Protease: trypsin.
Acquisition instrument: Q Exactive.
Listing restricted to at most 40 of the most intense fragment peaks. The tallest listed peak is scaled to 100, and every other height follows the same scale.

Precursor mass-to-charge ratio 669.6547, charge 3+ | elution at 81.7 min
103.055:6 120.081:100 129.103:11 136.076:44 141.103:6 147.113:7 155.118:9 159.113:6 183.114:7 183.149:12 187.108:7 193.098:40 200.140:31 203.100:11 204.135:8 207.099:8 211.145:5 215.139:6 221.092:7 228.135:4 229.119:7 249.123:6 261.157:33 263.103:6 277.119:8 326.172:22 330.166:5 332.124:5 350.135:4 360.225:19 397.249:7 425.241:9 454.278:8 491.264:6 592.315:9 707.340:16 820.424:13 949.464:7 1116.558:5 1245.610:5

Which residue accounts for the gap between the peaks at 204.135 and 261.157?
Subtraction gives 57.022, which matches the residue mass of glycine (G) (57.021).

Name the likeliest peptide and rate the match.
GYFDSVELFELDTMVGGK - high

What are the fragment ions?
[(120.081, "imm(F)"), (129.103, "y1-H2O"), (136.076, "imm(Y)"), (147.113, "y1"), (187.108, "y2-NH3"), (193.098, "a2"), (204.135, "y2"), (221.092, "b2"), (229.119, "internal VE"), (249.123, "internal FE-CO"), (261.157, "y3"), (263.103, "internal FD"), (277.119, "internal FE"), (330.166, "internal LDT"), (332.124, "internal FDS-H2O"), (350.135, "internal FDS"), (360.225, "y4"), (491.264, "y5"), (592.315, "y6"), (707.340, "y7"), (820.424, "y8"), (949.464, "y9")]